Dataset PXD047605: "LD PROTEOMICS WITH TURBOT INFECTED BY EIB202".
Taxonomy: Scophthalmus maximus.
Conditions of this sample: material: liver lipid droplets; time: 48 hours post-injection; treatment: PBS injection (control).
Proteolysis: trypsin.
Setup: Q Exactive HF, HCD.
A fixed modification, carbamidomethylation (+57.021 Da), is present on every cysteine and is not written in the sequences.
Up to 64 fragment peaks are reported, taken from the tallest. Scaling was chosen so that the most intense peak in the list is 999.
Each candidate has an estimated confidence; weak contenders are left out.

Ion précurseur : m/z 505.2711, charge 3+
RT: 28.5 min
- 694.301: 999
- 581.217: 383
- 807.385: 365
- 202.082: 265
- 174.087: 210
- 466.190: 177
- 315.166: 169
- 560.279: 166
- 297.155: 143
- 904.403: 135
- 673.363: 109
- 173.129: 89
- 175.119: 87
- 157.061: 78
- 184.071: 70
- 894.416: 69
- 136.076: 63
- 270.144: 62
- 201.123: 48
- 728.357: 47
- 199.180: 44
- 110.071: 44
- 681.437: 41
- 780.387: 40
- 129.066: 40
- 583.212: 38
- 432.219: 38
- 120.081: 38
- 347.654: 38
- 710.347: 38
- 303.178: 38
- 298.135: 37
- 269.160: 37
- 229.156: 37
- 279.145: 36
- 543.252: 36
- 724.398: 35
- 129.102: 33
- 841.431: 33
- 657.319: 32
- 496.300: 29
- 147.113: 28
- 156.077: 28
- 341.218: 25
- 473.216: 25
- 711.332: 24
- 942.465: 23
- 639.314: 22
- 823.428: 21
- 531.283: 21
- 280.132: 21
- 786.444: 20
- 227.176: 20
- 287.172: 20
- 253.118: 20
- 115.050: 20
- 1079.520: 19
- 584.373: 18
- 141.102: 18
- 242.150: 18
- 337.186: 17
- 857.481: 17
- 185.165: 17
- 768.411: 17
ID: QIQSAEALIQEQR
Chance of being right: 99%
Elemental formula: C63H108N20O23; Precursor mass error: +1.2 ppm; Share of listed intensity explained: 15%; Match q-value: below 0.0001; Protein match: DnaJ homolog subfamily C member 3 (dnajc3a, A0A2U9C990); Protein's organism: Scophthalmus maximus; Observed mass: 1512.791 Da
Assigned peaks:
m/z 175.12: y1+
m/z 242.15: b2+
m/z 303.18: y2+
m/z 337.19: y5++
m/z 432.22: y3+
m/z 543.25: y4-NH3+
m/z 560.28: y4+
m/z 639.31: b6-H2O+
m/z 657.32: b6+
m/z 673.36: y5+
m/z 710.35: b7-H2O+
m/z 711.33: b7-NH3+
m/z 728.36: b7+
m/z 786.44: y6+
m/z 823.43: b8-H2O+
m/z 857.48: y7+
Probable co-eluting peptide: NSILDCMR [z=2] - b2+ 202.08, b3+ 315.17, y3+ 466.19, y4+ 581.22, y5+ 694.30, y6+ 807.39, y7+ 894.42